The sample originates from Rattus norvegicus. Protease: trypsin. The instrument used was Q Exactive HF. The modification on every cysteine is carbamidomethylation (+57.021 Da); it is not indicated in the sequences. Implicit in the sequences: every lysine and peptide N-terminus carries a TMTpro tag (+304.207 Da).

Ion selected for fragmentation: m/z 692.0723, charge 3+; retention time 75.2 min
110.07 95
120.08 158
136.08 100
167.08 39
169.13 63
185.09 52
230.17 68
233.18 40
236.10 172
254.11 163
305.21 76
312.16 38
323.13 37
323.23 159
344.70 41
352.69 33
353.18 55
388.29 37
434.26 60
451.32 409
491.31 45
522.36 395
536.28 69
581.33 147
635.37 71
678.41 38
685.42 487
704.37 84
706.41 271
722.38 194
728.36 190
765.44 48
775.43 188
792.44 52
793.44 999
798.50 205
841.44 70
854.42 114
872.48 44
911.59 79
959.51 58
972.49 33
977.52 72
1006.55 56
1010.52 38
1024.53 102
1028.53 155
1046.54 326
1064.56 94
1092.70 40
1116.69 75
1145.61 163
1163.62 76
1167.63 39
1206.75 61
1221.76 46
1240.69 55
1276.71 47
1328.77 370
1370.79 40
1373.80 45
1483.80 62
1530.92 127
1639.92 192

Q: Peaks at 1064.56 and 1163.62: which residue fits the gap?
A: The step is 99.06; valine (V) has residue mass 99.07 and matches it.

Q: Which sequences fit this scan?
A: SVGSASPSSVLLYAK
Assignment confidence: high

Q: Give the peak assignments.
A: 451.32 y1 | 522.36 y2 | 685.42 y3 | 798.50 y4 | 911.59 y5 | 491.31 b2 | 635.37 b4 | 706.41 b5 | 793.44 b6 | 977.52 b8 | 1064.56 b9 | 1163.62 b10 | 1276.71 b11 | 775.43 b6-H2O | 872.48 b7-H2O | 959.51 b8-H2O | 1046.54 b9-H2O | 1145.61 b10-H2O | 678.41 a5 | 765.44 a6 | 167.08 internal SP-H2O | 185.09 internal SP | 136.08 Imm-Y | 305.21 whole tag

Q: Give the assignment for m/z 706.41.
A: m/z: 706.41 | Ion: b5 | Description: the first 5 residues (SVGSA), charge 1+

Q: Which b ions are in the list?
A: b2, b4, b5, b6, b8, b9, b10 and b11.

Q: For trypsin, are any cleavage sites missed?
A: No, none.